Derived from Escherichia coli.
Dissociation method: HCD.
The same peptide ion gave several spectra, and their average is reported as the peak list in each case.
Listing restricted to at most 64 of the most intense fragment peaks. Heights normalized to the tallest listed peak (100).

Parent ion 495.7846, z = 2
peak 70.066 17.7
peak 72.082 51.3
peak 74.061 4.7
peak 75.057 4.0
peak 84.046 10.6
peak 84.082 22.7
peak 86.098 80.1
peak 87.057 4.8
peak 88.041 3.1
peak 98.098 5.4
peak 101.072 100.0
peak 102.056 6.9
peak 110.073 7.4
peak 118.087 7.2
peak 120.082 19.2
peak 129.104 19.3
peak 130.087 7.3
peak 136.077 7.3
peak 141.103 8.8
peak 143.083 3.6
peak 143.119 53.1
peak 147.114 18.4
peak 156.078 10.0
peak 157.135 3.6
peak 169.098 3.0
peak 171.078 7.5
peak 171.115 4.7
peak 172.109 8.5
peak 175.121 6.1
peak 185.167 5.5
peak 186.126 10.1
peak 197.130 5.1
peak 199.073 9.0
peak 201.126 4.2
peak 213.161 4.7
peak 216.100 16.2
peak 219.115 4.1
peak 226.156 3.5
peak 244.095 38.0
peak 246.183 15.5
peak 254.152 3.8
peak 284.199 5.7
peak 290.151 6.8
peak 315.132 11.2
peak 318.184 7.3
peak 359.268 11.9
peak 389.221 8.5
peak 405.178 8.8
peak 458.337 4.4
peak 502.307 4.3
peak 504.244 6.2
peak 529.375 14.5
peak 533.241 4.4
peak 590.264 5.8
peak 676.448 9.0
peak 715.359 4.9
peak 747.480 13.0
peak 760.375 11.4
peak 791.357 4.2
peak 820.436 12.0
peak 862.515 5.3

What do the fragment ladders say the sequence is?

Precursor m/z 495.7846 at 2+ works out to 989.555 Da neutral mass.

y-ion series, C-terminus onward, starting at 19.018 (water plus a proton):
y1 147.114: +128.096 = K
y2 246.183: +99.069 = V
y3 359.268: +113.085 = L/I
y4 458.337: +99.069 = V
y5 529.375: +71.038 = A
y6 676.448: +147.073 = F
y7 747.480: +71.032 = A
y8 862.515: +115.035 = D
From the end of the y ladder to the whole peptide (MH+): 128.05 = a gap that may be Q, or A + G (this step gives no order)

b series, read from the N-terminus, starting from a proton (1.007):
b2 244.095: +243.088 = a gap that may be D + Q, or E + N, or G + W (this step gives no order)
b3 315.132: +71.037 = A
b5 533.241: +218.109 = a gap that may be A + F (this step gives no order)

Sequence with mass gaps: [128.05]DAFAVLVK. Read L as L or I.

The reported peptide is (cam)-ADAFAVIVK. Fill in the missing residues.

(cam)-A weighs 128.059, for the gap of 128.05.
The peptide's calculated mass is 989.555 Da.

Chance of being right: 95%
Fragment matches:
mz,ion
147.114,y1+
246.183,y2+
359.268,y3+
458.337,y4+
529.375,y5+
676.448,y6+
747.480,y7+
862.515,y8+
244.095,b2+
315.132,b3+
533.241,b5+
129.104,y1-H2O+
130.087,y1-NH3+
101.072,a1+
216.100,a2+
143.119,int AV-CO
171.115,int AV
185.167,int VI-CO
213.161,int VI
219.115,int AF
284.199,int AVI
290.151,int AFA
318.184,int FAV
389.221,int AFAV
405.178,int DAFA
72.082,V immonium
84.082,K-NH3 immonium
86.098,L/I immonium
88.041,D immonium
120.082,F immonium